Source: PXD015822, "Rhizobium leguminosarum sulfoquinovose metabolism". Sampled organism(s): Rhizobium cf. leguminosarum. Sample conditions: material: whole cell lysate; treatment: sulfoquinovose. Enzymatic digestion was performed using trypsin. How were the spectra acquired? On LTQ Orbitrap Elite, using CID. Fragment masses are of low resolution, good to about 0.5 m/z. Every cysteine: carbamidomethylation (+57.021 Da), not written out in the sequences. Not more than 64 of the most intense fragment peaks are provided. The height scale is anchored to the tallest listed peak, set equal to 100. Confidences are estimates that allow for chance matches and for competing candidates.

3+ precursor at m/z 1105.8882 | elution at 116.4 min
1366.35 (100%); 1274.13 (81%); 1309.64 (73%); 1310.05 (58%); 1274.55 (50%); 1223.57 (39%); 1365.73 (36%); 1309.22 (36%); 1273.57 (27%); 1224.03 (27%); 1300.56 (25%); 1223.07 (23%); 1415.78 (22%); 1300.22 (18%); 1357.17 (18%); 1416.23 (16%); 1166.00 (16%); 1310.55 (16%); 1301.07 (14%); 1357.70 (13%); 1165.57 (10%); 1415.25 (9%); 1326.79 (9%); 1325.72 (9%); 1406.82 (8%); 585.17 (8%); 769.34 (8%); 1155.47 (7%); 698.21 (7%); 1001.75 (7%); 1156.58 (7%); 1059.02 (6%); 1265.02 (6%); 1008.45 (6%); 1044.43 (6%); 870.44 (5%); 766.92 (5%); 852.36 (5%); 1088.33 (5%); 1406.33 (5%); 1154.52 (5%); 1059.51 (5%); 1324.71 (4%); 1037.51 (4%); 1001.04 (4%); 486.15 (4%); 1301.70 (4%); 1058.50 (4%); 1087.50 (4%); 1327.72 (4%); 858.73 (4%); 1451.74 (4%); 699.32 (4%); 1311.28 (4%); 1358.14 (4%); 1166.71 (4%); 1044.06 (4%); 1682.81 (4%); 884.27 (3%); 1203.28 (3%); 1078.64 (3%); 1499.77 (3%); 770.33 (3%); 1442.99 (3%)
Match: ADLDAVLATDDVDWVALSFVQRPDDLAEVR with an M+1 precursor
Estimated probability: 75%
Also possible: ADLDAVLATDDVDWVALSFVQ[+0.9840]RPDDLAEVR - 10%
A deamidated peptide is hard to tell from a heavier isotope of the unmodified one.
Measured neutral mass: 3314.643 Da (M+1 peak)
Fragment annotation for the first candidate: 858.73: y15++, 1058.50: y18++, 1166.00: y20++, 1223.57: y21++, 1273.57: y22++, 1309.64: y23++, 1365.73: y24++, 1415.25: y25++, 486.15: b5+, 585.17: b6+, 698.21: b7+, 769.34: b8+, 870.44: b9+, 1300.22: y23-H2O++, 852.36: b9-H2O+, 1357.17: y24-NH3++ or y24-H2O++, 699.32: b7+ 13C, 770.33: b8+ 13C